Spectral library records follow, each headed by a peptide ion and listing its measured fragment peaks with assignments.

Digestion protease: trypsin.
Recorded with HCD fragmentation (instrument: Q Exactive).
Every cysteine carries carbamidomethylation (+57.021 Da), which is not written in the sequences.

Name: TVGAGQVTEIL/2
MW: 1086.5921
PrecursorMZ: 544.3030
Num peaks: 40
84.044 44 immonium E-H2O
84.081 59
86.096 999 immonium L/I
92.050 31
101.071 30 immonium Q
102.055 98 immonium E
120.080 179
129.102 78
130.086 32
132.101 197 y1
136.075 108
143.117 40
147.112 51
171.112 26
173.128 211 a2
175.118 57
185.164 30
186.086 41 int GQ
201.123 124 b2
215.137 34
231.095 42 int TE
234.123 64
245.185 91 y2
258.144 30 b3
272.170 36
311.171 27 b4-H2O
314.144 30 int GAGQ
348.686 38
368.192 26 b5-H2O
413.209 44
496.250 60 b6-H2O
497.243 38
514.258 47 b6
595.316 28 b7-H2O
613.326 26 b7
696.353 30
807.396 26
812.490 27
825.402 106 b9-H2O
843.425 30 b9
Reliability: 99%

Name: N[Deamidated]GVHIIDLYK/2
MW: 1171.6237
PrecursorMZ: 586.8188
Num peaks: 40
84.081 278 immonium K-NH3
86.097 999 immonium L/I
92.049 112
102.055 164
110.071 441 immonium H
120.081 296
129.102 439 y1-H2O
130.086 360 y1-NH3
136.076 877 immonium Y
143.118 461
147.113 427 y1
156.076 306
171.112 459
175.119 183
199.180 134
201.123 194 int ID-CO
215.139 105
229.118 153 int ID
251.150 97 int HI
255.145 141
310.176 238 y2
342.201 102 int IID
375.234 104
381.187 139 a4
409.182 215 b4
423.259 139 y3
451.261 342 y7 2+
516.291 103
522.268 195 b5
578.237 117
602.358 103
627.346 161
651.374 229 y5
691.323 101
750.376 326 b7
764.461 194 y6
772.465 437
863.461 251 b8
901.509 573 y7
1000.576 236 y8
Reliability: 90%